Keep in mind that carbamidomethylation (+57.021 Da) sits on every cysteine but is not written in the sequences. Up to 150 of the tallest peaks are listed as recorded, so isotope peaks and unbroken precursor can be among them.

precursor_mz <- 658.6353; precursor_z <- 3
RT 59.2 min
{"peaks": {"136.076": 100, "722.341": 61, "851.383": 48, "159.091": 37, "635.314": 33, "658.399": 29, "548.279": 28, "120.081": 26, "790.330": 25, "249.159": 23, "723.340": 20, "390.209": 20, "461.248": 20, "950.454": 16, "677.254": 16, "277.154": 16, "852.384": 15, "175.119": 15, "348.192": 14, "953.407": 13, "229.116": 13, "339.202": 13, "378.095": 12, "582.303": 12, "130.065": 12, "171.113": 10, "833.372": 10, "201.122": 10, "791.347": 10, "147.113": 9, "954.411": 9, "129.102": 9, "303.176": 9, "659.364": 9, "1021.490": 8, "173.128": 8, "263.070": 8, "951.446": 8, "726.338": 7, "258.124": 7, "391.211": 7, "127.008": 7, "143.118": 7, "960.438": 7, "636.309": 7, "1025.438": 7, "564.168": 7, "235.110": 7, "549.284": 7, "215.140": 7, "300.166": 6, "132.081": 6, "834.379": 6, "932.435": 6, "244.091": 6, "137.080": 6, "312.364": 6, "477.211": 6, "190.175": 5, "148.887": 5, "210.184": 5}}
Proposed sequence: M(ox)DDWLLYAVESSSASGAR
P(correct): 0.99
Modifications: oxidation on M1
Calculated mass: 1972.8837 Da
Mass error: +0.2 ppm
Bonds covered: 15 of 17
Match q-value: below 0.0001
Identified fragments: y1 +R 175.119, y3 +GA 303.176, y4 +S 390.209, y5 +A 461.248, y6 +S 548.279, y7 +S 635.314, y8 +S 722.341, y9 +E 851.383, y10 +V 950.454, y11 +A 1021.490, b2 +M(ox)D 263.070, b3 +D 378.095, b4 +W 564.168, b5 +L 677.254, b6 +L 790.330, b7 +Y 953.407, y9-H2O 833.372, y10-H2O 932.435, AV-CO internal 143.118, AV internal 171.113, YA internal 235.110, LY-CO internal 249.159, LY internal 277.154, LYA internal 348.192, Imm-Y 136.076, Imm-W 159.091, Imm-Y isotope 137.080, y4 isotope 391.211, y6 isotope 549.284, y8 isotope 723.340, y9-H2O isotope 834.379, y9 isotope 852.384, b7 isotope 954.411

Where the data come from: Protease: trypsin. For these measurements the instrument was Q Exactive and fragmentation was done by HCD.